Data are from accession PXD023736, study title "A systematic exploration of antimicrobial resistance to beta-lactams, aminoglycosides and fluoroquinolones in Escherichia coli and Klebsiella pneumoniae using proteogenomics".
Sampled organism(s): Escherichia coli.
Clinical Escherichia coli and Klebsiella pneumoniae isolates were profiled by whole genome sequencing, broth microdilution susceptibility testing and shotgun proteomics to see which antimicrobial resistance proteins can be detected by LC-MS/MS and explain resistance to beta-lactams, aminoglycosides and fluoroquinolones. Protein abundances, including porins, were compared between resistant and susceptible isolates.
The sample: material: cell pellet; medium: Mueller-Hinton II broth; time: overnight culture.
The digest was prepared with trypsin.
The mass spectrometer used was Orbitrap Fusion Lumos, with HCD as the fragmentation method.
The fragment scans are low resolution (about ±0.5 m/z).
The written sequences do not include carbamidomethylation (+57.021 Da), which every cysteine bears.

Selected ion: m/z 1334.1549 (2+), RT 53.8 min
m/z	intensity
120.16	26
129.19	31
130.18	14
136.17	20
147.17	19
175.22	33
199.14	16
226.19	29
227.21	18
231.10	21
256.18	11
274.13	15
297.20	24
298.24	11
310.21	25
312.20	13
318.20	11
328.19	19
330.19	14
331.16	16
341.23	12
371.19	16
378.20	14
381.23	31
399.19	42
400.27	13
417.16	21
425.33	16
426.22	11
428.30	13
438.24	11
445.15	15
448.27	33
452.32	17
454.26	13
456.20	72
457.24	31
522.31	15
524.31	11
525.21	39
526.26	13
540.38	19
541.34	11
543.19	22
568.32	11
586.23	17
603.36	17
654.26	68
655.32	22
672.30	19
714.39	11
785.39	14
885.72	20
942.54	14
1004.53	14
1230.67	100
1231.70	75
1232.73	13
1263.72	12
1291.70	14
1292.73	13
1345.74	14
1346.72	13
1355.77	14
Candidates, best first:
1. (-17.03)-QDTAGSELLPQAKDPETTAQWIER	very high
Theoretical neutral mass: 2666.2824 Da
Precursor error: +4.8 ppm
Explained intensity: 52%
Bond coverage: 13 of 23
Protein: Uncharacterized protein YbiB (ybiB, P30177)
Residues: 257-280
Neutral mass: 2666.295 Da
Residues the ladder does not order: Q1-T3, P10-K13, P15-E16, T17-Q20, I22-E23
Annotation: 175.22 = y1; 199.14 = a2; 310.21 = b3-H2O; 328.19 = b3; 371.19 = a4; 381.23 = b4-H2O; 399.19 = b4; 417.16 = y3; 428.30 = a5; 438.24 = b5-H2O; 456.20 = b5; 525.21 = b6-H2O; 543.19 = b6; 603.36 = y4; 654.26 = b7-H2O; 672.30 = b7; 714.39 = y5-NH3; 785.39 = b8; 885.72 = y15^2; 1004.53 = y8; 1230.67 = y10; 1231.70 = y10 13C; 1345.74 = y11; 1346.72 = y11 13C